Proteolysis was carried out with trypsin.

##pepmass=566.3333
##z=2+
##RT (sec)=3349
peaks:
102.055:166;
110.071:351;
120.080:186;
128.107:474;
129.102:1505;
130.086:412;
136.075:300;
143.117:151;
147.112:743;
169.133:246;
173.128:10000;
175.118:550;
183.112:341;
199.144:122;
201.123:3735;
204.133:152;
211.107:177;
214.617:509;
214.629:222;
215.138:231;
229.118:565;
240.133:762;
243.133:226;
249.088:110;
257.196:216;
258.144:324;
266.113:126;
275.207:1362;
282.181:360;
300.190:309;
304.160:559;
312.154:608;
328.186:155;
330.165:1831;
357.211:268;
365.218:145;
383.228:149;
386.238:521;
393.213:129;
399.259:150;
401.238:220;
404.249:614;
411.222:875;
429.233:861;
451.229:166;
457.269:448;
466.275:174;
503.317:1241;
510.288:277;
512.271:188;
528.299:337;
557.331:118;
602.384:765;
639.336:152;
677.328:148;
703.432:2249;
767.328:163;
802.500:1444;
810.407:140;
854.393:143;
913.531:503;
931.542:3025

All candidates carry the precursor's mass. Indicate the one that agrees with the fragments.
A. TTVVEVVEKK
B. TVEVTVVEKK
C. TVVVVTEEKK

The answer is TVEVTVVEKK, option B. b and y ions with a match: 6 for A, 12 for B and 8 for C.

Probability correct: 0.99
Peaks accounted for:
a2	173.128
b2	201.123
y8	931.542
y6	703.432
b3	330.165
y1-H2O	129.102
y7	802.500
y2	275.207
y4	503.317
b4-H2O	411.222
b4	429.233
y5	602.384
int. EK-H2O	240.133
y1	147.112
y3	404.249
b3-H2O	312.154
int. VE	229.118
y3-H2O	386.238
y8-H2O	913.531
y8-H2O^2	457.269
y1-NH3	130.086
int. VTV-H2O	282.181
b2-H2O	183.112
int. EK	258.144
int. VTV	300.190
int. VEK	357.211
a4	401.238
y2-H2O	257.196
b5-H2O	512.271
int. VE-H2O	211.107
y8^2	466.275
E immonium	102.055
int. VEV	328.186
int. VTVV	399.259
int. VV	199.144
precursor-H2O^2	557.331